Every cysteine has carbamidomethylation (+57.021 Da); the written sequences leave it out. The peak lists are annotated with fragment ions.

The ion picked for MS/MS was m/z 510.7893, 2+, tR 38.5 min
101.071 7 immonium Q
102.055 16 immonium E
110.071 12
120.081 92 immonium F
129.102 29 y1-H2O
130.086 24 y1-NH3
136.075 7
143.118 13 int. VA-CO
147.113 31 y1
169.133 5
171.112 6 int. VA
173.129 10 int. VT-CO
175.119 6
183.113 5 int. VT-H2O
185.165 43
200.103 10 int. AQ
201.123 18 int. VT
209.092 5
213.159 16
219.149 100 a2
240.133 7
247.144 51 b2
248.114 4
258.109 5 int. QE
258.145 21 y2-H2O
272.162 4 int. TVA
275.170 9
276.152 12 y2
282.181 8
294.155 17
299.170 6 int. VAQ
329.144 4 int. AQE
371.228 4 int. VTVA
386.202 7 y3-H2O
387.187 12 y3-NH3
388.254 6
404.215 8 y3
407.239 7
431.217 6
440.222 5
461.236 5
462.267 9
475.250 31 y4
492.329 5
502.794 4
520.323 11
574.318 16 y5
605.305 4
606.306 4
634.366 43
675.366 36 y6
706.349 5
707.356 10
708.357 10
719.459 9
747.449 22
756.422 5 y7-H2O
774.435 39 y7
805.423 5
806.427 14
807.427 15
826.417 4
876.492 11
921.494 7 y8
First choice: VFVTVAQEK (99%)
Modified residues: none
Formula: C47H77N11O14
Precursor error: -1.1 ppm
Explained intensity: 64%
Bonds covered: 8 of 8
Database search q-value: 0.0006
Observed mass: 1019.564 Da
Order taken from the database: none

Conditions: Cleavage enzyme: trypsin. Acquisition details: instrument Q Exactive HF, fragmentation HCD.